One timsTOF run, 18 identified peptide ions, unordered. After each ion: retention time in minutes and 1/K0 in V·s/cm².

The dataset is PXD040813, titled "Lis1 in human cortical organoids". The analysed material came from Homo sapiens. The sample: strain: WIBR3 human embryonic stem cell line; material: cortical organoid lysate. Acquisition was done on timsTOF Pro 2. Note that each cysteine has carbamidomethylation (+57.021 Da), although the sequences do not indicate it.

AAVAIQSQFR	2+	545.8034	30.5	0.832
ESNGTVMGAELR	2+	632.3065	28.3	0.884
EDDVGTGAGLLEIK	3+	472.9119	23.2	0.761
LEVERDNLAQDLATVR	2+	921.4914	50.6	1.099
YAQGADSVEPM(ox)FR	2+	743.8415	33.2	0.951
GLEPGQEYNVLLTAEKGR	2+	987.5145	52.4	1.156
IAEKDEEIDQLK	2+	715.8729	24.0	0.975
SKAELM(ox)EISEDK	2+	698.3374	15.8	0.934
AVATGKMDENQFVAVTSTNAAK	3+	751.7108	39.7	0.981
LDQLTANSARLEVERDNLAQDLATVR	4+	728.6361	61.4	0.914
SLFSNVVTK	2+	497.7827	41.2	0.810
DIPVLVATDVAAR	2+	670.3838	61.4	0.923
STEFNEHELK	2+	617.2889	15.2	0.906
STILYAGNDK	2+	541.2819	21.1	0.844
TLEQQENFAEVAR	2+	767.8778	37.2	0.976
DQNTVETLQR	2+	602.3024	19.5	0.869
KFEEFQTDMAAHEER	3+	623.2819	29.9	0.854
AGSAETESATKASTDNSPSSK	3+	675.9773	7.5	0.845